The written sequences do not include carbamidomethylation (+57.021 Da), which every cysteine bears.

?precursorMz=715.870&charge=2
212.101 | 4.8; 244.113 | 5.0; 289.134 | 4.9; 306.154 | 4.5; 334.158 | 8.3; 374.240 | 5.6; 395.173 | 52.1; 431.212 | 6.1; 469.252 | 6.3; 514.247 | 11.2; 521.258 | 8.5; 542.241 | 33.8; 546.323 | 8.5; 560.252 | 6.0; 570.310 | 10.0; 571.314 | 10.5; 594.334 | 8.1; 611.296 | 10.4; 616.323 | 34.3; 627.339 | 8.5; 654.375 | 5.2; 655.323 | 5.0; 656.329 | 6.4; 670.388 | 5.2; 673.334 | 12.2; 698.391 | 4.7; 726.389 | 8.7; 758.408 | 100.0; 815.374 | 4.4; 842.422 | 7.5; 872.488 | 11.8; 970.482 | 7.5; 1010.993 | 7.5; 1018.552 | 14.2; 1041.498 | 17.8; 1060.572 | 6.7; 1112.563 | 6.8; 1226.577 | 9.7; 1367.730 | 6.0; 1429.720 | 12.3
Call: EPWFIPDATNLK, probability 0.90
Modifications: none
Intensity explained: 48%
Protein match: Magnesium and cobalt efflux protein corB (CCNA_03112, A0A0H3CDZ1)
Taxon: Caulobacter vibrioides
Precursor neutral mass: 1429.725 Da
Residues the ladder does not order: E1-W3, P6-D7, A8-T9, N10-K12
Fragment assignments:
212.101 | 4.8 ?; 244.113 | 5.0 ?; 289.134 | 4.9 ?; 306.154 | 4.5 ?; 334.158 | 8.3 int. WF; 374.240 | 5.6 y3; 395.173 | 52.1 b3-H2O; 431.212 | 6.1 ?; 469.252 | 6.3 ?; 514.247 | 11.2 ?; 521.258 | 8.5 ?; 542.241 | 33.8 b4-H2O; 546.323 | 8.5 y5; 560.252 | 6.0 b4; 570.310 | 10.0 ?; 571.314 | 10.5 ?; 594.334 | 8.1 ?; 611.296 | 10.4 ?; 616.323 | 34.3 ?; 627.339 | 8.5 ?; 654.375 | 5.2 ?; 655.323 | 5.0 b5-H2O; 656.329 | 6.4 ?; 670.388 | 5.2 ?; 673.334 | 12.2 b5; 698.391 | 4.7 ?; 726.389 | 8.7 ?; 758.408 | 100.0 y7; 815.374 | 4.4 ?; 842.422 | 7.5 ?; 872.488 | 11.8 ?; 970.482 | 7.5 ?; 1010.993 | 7.5 ?; 1018.552 | 14.2 y9; 1041.498 | 17.8 ?; 1060.572 | 6.7 ?; 1112.563 | 6.8 ?; 1226.577 | 9.7 ?; 1367.730 | 6.0 ?; 1429.720 | 12.3 ?

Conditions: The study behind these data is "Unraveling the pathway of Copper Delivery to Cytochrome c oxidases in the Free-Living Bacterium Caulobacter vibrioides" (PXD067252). In terms of species, the sample is from Caulobacter vibrioides NA1000. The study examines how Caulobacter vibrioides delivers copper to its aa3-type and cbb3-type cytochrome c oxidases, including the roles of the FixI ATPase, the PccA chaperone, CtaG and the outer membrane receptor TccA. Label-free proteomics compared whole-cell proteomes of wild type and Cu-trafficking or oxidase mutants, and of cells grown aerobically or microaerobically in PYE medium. Conditions of this sample: strain: NA1000; material: whole cells. The digestion used trypsin. Mass spectrometer: timsTOF Pro.